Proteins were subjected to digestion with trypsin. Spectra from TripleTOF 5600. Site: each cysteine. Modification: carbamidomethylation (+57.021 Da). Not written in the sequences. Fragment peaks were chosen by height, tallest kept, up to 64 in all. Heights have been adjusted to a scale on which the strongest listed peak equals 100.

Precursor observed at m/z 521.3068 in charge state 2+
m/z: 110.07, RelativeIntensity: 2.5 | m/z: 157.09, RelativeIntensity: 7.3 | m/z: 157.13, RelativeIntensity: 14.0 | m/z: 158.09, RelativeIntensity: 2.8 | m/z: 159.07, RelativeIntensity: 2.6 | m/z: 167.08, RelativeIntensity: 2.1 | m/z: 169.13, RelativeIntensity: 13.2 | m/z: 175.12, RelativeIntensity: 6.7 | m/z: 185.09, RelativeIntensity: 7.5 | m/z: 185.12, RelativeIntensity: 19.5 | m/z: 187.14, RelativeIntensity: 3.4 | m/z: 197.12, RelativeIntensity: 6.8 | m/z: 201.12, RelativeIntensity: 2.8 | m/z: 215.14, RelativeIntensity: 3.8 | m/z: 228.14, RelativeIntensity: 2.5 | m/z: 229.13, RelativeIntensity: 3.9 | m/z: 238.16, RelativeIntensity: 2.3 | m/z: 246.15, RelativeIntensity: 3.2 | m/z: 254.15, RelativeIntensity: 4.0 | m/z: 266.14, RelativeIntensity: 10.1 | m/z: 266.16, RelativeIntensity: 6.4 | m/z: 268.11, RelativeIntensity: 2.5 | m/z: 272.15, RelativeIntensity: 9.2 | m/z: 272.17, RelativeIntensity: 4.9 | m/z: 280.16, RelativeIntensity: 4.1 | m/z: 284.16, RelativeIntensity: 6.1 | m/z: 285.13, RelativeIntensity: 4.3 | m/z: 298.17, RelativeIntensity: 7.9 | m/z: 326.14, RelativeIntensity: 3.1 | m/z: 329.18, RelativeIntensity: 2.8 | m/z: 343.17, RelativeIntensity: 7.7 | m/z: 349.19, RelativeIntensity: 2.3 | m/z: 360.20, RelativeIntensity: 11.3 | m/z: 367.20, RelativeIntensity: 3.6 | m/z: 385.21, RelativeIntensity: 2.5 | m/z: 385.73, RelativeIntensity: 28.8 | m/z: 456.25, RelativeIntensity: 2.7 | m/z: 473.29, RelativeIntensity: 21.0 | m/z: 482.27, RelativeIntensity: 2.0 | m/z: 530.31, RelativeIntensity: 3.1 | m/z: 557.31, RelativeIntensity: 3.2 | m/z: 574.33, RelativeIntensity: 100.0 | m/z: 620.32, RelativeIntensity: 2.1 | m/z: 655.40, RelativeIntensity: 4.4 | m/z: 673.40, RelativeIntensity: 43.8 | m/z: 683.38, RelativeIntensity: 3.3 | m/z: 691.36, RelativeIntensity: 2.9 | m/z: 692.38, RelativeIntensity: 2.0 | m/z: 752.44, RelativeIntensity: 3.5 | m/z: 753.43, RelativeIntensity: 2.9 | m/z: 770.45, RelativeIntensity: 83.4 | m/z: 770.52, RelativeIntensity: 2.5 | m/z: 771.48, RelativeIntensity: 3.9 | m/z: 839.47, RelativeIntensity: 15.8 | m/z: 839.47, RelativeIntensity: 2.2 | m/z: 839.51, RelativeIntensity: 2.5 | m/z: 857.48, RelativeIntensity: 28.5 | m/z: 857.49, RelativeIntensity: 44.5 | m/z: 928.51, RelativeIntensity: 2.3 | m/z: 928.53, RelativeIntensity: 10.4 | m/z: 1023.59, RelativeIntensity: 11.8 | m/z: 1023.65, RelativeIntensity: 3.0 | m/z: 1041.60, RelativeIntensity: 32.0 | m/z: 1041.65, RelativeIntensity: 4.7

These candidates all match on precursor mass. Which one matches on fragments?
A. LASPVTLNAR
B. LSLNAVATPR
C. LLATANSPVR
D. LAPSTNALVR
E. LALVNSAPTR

LASPVTLNAR, option A. Ion types: b and y; matched: 8 for A, 3 for B, 1 for C, 3 for D and 3 for E.

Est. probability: 99%
Labelled peaks: 228.14 -> LN internal | 229.13 -> y2-NH3 | 254.15 -> b3-H2O | 284.16 -> SPV internal | 343.17 -> y3-NH3 | 360.20 -> y3 | 385.73 -> y7++ | 456.25 -> y4-NH3 | 473.29 -> y4 | 557.31 -> y5-NH3 | 574.33 -> y5 | 655.40 -> y6-H2O | 673.40 -> y6 | 752.44 -> y7-H2O | 753.43 -> y7-NH3 | 770.45 -> y7 | 839.47 -> y8-H2O | 857.48 -> y8 | 928.53 -> y9 | 1041.60 -> p